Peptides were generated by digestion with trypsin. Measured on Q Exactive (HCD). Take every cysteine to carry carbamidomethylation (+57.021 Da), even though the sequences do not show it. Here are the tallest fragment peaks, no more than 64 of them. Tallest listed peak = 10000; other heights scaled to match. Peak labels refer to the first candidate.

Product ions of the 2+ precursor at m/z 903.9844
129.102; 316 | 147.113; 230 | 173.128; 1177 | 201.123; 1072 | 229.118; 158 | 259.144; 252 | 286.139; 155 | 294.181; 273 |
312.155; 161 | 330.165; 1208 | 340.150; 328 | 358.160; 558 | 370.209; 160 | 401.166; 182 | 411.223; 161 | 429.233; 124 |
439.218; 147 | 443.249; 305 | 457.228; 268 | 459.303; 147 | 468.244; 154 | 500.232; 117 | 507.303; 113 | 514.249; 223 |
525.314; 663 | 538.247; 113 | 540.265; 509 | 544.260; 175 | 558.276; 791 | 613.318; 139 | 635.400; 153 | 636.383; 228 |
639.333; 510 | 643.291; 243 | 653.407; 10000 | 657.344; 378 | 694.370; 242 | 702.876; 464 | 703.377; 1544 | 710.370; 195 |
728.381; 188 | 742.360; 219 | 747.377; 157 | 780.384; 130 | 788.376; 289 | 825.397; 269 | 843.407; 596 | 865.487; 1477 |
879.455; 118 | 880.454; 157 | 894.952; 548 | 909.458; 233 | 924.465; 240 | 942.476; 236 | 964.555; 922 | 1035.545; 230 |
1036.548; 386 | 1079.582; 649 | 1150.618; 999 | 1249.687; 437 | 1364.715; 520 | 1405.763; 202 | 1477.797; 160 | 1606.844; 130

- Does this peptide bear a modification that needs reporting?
  No, none to report.

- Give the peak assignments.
  147.11 -> y1 | 459.30 -> y4 | 653.41 -> y6 | 865.49 -> y8 | 964.56 -> y9 | 1079.58 -> y10 | 1150.62 -> y11 | 1249.69 -> y12 | 1364.72 -> y13 | 1477.80 -> y14 | 1606.84 -> y15 | 201.12 -> b2 | 330.17 -> b3 | 443.25 -> b4 | 558.28 -> b5 | 657.34 -> b6 | 728.38 -> b7 | 843.41 -> b8 | 942.48 -> b9 | 129.10 -> y1-H2O | 636.38 -> y6-NH3 | 312.16 -> b3-H2O | 540.27 -> b5-H2O | 639.33 -> b6-H2O | 710.37 -> b7-H2O | 825.40 -> b8-H2O | 924.47 -> b9-H2O | 173.13 -> a2 | 229.12 -> int VE | 286.14 -> int DVA | 340.15 -> int ELD-H2O | 358.16 -> int ELD | 401.17 -> int DVAD | 457.23 -> int VELD | 507.30 -> int PPRGV

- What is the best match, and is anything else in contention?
  #1 TVELDVADVPDPPRGVK | 99%

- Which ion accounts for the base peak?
  m/z 653.407 is assigned as y6, that is, the last 6 residues (PPRGVK), charge 1+.

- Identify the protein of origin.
  Titin (TTN, Q8WZ42), residues 32040 to 32056.

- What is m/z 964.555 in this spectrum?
  At m/z 964.555: y9, corresponding to the last 9 residues (VPDPPRGVK), charge 1+.